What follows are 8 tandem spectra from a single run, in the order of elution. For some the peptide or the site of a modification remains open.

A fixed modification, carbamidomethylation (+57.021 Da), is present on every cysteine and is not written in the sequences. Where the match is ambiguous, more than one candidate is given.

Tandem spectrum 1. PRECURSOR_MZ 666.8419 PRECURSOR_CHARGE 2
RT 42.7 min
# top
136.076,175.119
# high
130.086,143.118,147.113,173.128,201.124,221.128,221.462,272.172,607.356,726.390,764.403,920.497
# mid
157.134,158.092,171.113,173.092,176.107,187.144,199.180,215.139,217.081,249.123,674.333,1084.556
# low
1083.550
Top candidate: FTYGVGEKQFR via the M+1 peak, likely, 80%; else none of these, unlikely, 20%
Neutral mass: 1331.669 Da (M+1 peak)
Assignments: 175.119 is y1; 764.403 is y6; 920.497 is y8; 1083.550 is y9; 249.123 is b2; 158.092 is y1-NH3; 221.128 is a2; 136.076 is imm Y; 1084.556 is y9 iso1

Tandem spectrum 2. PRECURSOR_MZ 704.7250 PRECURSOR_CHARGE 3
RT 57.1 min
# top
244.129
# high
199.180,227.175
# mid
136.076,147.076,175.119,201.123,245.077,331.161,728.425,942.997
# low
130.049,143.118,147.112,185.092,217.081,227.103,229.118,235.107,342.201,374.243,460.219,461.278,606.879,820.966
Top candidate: LLDEGQAGDNVGVLLRGTKR via the M+1 peak, probable, 90%
Modifications: none
Molecular formula: C89H155N29O30
Calculated monoisotopic mass: 2110.1495 Da
Neutral mass: 2111.153 Da (M+1 peak)
Assignments: 175.119 is y1; 461.278 is y4; 606.879 is y11²⁺; 728.425 is y14²⁺; 820.966 is y16²⁺; 942.997 is y18²⁺; 227.175 is b2; 342.201 is b3; 199.180 is a2

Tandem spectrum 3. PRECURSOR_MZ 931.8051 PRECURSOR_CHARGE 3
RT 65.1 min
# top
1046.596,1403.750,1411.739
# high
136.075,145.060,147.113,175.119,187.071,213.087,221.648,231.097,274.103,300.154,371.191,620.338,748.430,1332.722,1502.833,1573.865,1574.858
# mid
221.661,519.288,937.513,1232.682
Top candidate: SGETEDSTIADIAVATNAGQIKTGSLSR via the M+1 peak, probable, 90%
Modifications: none
Molecular formula: C114H194N34O47
Calculated monoisotopic mass: 2791.3836 Da
Neutral mass: 2792.393 Da (M+1 peak)
Assignments: 175.119 is y1; 519.288 is y5; 620.338 is y6; 748.430 is y7; 1046.596 is y10; 1332.722 is y13; 1403.750 is y14; 1502.833 is y15; 1573.865 is y16; 145.060 is b2; 274.103 is b3; 187.071 is int. GE; 213.087 is int. ET-H2O; 231.097 is int. ET; 300.154 is int. IAD; 371.191 is int. ADIA; 1574.858 is y16 iso1

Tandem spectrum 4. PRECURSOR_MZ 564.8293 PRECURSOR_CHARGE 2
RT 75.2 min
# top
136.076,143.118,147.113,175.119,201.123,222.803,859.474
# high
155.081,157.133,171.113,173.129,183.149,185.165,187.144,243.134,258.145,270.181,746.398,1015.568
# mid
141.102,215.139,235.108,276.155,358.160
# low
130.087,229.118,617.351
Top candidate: IGVIEN[+0.9840]LLEK, probable, 95%
Modifications: deamidation on N6
Molecular formula: C51H89N11O17
Calculated monoisotopic mass: 1127.6438 Da
Neutral mass: 1127.644 Da
Assignments: 147.113 is y1; 276.155 is y2; 617.351 is y5; 746.398 is y6; 859.474 is y7; 1015.568 is y9; 171.113 is b2; 270.181 is b3; 130.087 is y1-NH3; 258.145 is y2-H2O; 143.118 is a2; 201.123 is int. N[+0.9840]L-CO; 215.139 is int. IE-CO; 229.118 is int. N[+0.9840]L; 243.134 is int. IE; 358.160 is int. IEN[+0.9840]

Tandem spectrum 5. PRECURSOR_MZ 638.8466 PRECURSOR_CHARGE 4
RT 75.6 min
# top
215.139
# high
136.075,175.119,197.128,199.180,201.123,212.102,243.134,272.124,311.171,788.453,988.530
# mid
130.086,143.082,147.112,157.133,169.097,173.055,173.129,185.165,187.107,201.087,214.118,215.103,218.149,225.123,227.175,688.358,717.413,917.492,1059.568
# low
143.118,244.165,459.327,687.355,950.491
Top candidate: ELVDGAPNVIKEGVAAAEAEELKAK via the M+1 peak, probable, 90%
Modifications: none
Molecular formula: C111H187N29O39
Calculated monoisotopic mass: 2550.3541 Da
Neutral mass: 2551.357 Da (M+1 peak)
Assignments: 147.112 is y1; 218.149 is y2; 459.327 is y4; 717.413 is y6; 788.453 is y7; 917.492 is y8; 988.530 is y9; 1059.568 is y10; 243.134 is b2; 130.086 is y1-NH3; 201.123 is y2-NH3; 225.123 is b2-H2O; 215.139 is a2; 143.082 is int. AA; 169.097 is int. AP; 173.055 is int. DG; 187.107 is int. VD-CO; 201.087 is int. AE; 212.102 is int. PN; 214.118 is int. NV; 215.103 is int. VD; 272.124 is int. VDG; 311.171 is int. PNV

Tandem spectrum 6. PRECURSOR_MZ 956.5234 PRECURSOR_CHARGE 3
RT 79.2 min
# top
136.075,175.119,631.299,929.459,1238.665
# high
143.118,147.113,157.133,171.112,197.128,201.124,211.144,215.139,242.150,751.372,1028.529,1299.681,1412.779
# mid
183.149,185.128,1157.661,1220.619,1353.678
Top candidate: VAAETPEKIFKVTVDPLVGLQPCQAR via the M+1 peak, probable, 90%
Modifications: only the fixed ones
Molecular formula: C128H212N34O38S
Calculated monoisotopic mass: 2865.5422 Da
Neutral mass: 2866.548 Da (M+1 peak)
Assignments: 175.119 is y1; 631.299 is y5; 929.459 is y8; 1028.529 is y9; 1238.665 is y11; 171.112 is b2; 242.150 is b3; 143.118 is a2; 183.149 is int. PL-CO; 201.124 is int. VT; 211.144 is int. PL

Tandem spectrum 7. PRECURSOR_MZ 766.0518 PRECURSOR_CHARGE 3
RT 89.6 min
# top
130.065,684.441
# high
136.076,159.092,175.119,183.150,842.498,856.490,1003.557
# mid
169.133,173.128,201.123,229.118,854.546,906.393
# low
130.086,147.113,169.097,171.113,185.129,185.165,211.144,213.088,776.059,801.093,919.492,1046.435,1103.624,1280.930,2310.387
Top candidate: DGEKM[+15.9949]LDTWTVFGDPSLLVR via the M+1 peak, probable, 90%
Modifications: oxidation on M5
Molecular formula: C102H159N25O33S
Calculated monoisotopic mass: 2294.1253 Da
Neutral mass: 2295.134 Da (M+1 peak)
Assignments: 175.119 is y1; 684.441 is y6; 856.490 is y8; 1003.557 is y9; 906.393 is b8; 173.128 is int. TV-CO; 201.123 is int. TV; 213.088 is int. DP; 229.118 is int. LD; 159.092 is imm W

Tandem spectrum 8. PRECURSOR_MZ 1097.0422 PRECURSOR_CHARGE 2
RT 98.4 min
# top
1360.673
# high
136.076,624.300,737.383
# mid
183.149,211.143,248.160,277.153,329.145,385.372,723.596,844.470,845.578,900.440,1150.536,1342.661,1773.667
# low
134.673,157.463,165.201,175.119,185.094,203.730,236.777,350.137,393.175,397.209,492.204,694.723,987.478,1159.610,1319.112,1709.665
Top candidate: AAADYLEVPLYSYLGGFN[+0.9840]TK, probable, 85%; else none of these, unlikely, 15%
Modifications: deamidation on N18
Molecular formula: C103H149N21O32
Calculated monoisotopic mass: 2192.0678 Da
Neutral mass: 2192.070 Da
Assignments: 248.160 is y2; 624.300 is y6; 737.383 is y7; 900.440 is y8; 987.478 is y9; 1150.536 is y10; 1360.673 is y12; 329.145 is b4; 492.204 is b5; 1342.661 is y12-H2O; 183.149 is int. PL-CO; 211.143 is int. PL; 277.153 is int. YL; 136.076 is imm Y

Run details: The digesting enzyme was trypsin. The spectra were recorded on Q Exactive.